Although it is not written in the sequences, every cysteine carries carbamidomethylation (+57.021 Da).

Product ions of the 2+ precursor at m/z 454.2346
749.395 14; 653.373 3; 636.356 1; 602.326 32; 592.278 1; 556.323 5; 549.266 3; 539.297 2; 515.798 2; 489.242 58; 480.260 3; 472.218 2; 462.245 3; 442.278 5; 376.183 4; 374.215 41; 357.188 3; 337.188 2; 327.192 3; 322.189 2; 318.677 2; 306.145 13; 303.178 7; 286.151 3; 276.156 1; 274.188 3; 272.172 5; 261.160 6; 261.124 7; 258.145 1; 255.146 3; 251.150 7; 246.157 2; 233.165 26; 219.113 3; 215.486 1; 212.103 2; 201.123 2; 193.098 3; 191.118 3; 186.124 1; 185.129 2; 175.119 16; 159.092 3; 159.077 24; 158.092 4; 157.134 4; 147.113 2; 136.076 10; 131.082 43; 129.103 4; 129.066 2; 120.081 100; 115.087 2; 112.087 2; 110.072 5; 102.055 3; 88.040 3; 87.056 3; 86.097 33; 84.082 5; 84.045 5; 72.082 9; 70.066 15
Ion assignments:
m/z 120.081: immonium F
m/z 489.242: y_5
m/z 131.082: a_2
m/z 374.215: y_4
m/z 86.097: immonium L/I
m/z 602.326: y_6
m/z 233.165: FL-CO internal
m/z 159.077: b_2
m/z 175.119: y_1
m/z 749.395: y_7
m/z 306.145: b_3
m/z 303.178: y_3
m/z 261.160: FL internal
m/z 158.092: y_1-NH3
m/z 286.151: y_3-NH3
m/z 88.040: immonium D
m/z 191.118: AF-CO internal
m/z 357.188: y_4-NH3
m/z 219.113: AF internal
m/z 129.066: AG internal
m/z 112.087: immonium R-NH3
m/z 472.218: y_5-NH3
m/z 246.157: y_2
Match: SAFLDAGAR (prob. 99%)
Mods: none
Calculated mass: 906.4559 Da
Precursor mass error: -1.4 ppm
Intensity explained: 75%
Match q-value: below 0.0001
Source protein: Methyltransferase (Methylase) putative signal peptide (FRAAL5975, Q0RD73)
Taxon: Frankia alni
Neutral mass: 906.455 Da
Residues the ladder does not order: S1-A2

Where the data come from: The sample is from Frankia alni ACN14a. Digested with trypsin. Instrument | Q Exactive.